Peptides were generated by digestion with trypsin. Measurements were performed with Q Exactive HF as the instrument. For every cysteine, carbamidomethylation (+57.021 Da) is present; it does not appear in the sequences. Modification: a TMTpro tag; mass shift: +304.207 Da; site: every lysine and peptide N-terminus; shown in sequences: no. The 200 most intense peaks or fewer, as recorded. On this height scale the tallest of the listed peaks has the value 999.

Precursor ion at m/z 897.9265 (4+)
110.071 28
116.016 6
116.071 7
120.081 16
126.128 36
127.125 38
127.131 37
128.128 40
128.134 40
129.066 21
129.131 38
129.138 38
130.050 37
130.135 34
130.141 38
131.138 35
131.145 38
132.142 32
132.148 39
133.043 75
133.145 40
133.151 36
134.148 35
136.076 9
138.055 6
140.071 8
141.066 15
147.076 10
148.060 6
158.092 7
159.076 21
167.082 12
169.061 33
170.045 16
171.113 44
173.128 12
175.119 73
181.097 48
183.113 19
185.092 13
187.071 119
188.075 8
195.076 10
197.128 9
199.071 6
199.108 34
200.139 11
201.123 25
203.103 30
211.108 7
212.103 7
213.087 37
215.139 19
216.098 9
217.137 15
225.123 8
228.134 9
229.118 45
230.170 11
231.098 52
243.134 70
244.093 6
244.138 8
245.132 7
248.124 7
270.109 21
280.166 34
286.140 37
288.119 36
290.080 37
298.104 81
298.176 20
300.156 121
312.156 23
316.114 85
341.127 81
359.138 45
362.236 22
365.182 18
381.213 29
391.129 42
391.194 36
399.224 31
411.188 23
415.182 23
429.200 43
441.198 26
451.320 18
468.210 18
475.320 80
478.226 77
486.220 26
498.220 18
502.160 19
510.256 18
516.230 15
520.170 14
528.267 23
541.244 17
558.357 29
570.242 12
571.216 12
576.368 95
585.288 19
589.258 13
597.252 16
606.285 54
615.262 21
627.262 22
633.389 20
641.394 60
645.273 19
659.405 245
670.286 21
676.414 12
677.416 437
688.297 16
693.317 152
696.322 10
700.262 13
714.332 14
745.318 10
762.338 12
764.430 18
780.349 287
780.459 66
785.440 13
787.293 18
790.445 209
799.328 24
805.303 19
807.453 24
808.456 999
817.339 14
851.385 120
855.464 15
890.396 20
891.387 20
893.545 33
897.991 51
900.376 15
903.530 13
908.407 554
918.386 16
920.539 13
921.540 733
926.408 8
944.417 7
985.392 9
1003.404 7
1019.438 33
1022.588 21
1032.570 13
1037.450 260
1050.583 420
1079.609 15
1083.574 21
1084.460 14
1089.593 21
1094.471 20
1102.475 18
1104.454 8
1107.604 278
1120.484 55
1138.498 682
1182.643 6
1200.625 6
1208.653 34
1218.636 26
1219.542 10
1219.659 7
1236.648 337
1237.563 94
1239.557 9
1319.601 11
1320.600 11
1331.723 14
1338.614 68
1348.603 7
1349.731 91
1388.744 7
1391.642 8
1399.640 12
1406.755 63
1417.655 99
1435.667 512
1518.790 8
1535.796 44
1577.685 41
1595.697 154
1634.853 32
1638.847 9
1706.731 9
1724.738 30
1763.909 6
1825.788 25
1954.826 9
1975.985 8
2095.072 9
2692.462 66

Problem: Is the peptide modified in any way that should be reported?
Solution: No modification to report.

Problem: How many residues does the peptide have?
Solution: Residues: 31.

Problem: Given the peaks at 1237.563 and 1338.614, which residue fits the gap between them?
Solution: The step is 101.051; threonine (T) has residue mass 101.048 and matches it.

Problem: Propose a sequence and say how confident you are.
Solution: GITTMIEGELGEVETECPTVTEGASSQSSER
Conf.: secure, 99%

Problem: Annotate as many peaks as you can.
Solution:
mz,ion
175.119,y1
391.194,y3
478.226,y4
606.285,y5
693.317,y6
780.349,y7
851.385,y8
908.407,y9
1037.450,y10
1138.498,y11
1237.563,y12
1338.614,y13
1435.667,y14
1595.697,y15
1724.738,y16
1825.788,y17
1954.826,y18
1120.484,y21 2+
362.236,b1
475.320,b2
576.368,b3
677.416,b4
808.456,b5
921.540,b6
1050.583,b7
1107.604,b8
1236.648,b9
1349.731,b10
1406.755,b11
1535.796,b12
1634.853,b13
1763.909,b14
158.092,y1-NH3
589.258,y5-NH3
762.338,y7-H2O
890.396,y9-H2O
891.387,y9-NH3
1019.438,y10-H2O
1320.600,y13-H2O
1417.655,y14-H2O
1577.685,y15-H2O
1706.731,y16-H2O
558.357,b3-H2O
659.405,b4-H2O
790.445,b5-H2O
903.530,b6-H2O
1032.570,b7-H2O
1089.593,b8-H2O
1218.636,b9-H2O
1331.723,b10-H2O
1388.744,b11-H2O
1975.985,b16-H2O
780.459,a5
893.545,a6
1022.588,a7
1079.609,a8
1208.653,a9
129.066,internal GA
141.066,internal AS-H2O
159.076,internal AS
169.061,internal EG-H2O
171.113,internal LG
173.128,internal TV-CO
181.097,internal PT-H2O
183.113,internal TV-H2O
185.092,internal TT-H2O
187.071,internal EG
197.128,internal IT-H2O
199.108,internal PT
201.123,internal TV
203.103,internal TT
211.108,internal EV-H2O
213.087,internal ET-H2O
215.139,internal IT
216.098,internal SQ
217.137,internal MI-CO
225.123,internal IE-H2O
229.118,internal EV
231.098,internal ET
243.134,internal IE
245.132,internal MI
270.109,internal TEG-H2O
280.166,internal PTV-H2O
286.140,internal GEV
288.119,internal TEG
290.080,internal EC
298.104,internal EGE-H2O
298.176,internal PTV
300.156,internal IEG
316.114,internal EGE
341.127,internal CPT-H2O
359.138,internal CPT
391.129,internal TEC
399.224,internal LGEV
415.182,internal GEVE
429.200,internal IEGE
520.170,internal ETEC
528.267,internal PTVTE
585.288,internal PTVTEG
133.043,imm(C(cam))
126.128,reporter
127.125,reporter
127.131,reporter
128.128,reporter
128.134,reporter
129.131,reporter
129.138,reporter
130.135,reporter
130.141,reporter
131.138,reporter
131.145,reporter
132.142,reporter
132.148,reporter
133.145,reporter
133.151,reporter
134.148,reporter
188.075,internal EG 13C
244.138,internal IE 13C